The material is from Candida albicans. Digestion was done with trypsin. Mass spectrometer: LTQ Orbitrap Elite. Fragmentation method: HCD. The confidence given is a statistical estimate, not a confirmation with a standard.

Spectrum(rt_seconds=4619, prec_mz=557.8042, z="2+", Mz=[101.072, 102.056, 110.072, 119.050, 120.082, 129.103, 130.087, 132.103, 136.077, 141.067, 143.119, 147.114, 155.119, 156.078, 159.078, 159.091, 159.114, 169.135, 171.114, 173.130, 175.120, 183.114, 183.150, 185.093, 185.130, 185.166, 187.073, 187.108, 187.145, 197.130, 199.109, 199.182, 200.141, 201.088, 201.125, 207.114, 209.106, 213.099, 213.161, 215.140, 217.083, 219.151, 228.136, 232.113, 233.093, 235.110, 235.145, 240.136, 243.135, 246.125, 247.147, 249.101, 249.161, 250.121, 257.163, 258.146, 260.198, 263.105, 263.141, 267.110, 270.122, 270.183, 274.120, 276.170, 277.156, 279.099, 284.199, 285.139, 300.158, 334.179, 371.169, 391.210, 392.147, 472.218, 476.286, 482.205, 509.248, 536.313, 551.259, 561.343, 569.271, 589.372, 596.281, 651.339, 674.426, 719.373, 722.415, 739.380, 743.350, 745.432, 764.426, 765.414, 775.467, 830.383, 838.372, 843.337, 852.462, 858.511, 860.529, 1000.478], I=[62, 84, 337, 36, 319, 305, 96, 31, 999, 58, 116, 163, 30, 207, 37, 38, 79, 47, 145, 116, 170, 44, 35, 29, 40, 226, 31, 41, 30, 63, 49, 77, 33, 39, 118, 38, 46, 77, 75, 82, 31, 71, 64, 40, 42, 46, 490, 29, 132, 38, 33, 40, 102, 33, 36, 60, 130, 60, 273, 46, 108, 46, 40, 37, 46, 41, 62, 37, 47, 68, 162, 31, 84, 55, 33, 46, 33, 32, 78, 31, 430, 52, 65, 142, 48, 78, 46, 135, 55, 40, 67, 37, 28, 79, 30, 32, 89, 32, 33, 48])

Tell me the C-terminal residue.
Histidine, i.e. H.

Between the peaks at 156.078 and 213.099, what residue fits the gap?
A difference of 57.021 is observed; it matches glycine (G), residue mass 57.021.

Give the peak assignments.
156.078 [y1+ +H], 213.099 [y2+ +G], 270.122 [y3+ +G], 371.169 [y4+ +T], 472.218 [y5+ +T], 569.271 [y6+ +P], 285.139 [y6++], 739.380 [y8+ +GL], 852.462 [y9+ +I], 263.141 [b2+ +VY], 551.259 [y6-H2O+], 235.145 [a2+], 300.158 [internal PTT], 334.179 [internal YIG], 110.072 [imm H], 136.077 [imm Y]

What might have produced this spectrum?
VYIGLPTTGGH
Confidence: 90%
Likely co-fragmented peptide: IGLSFSGGGYR (2+, m/z 557.29): 171.114 [b2+], 175.120 [y1+], 284.199 [b3+], 509.248 [y5+], 596.281 [y6+], 719.373 [b8+], 743.350 [y7+], 830.383 [y8+]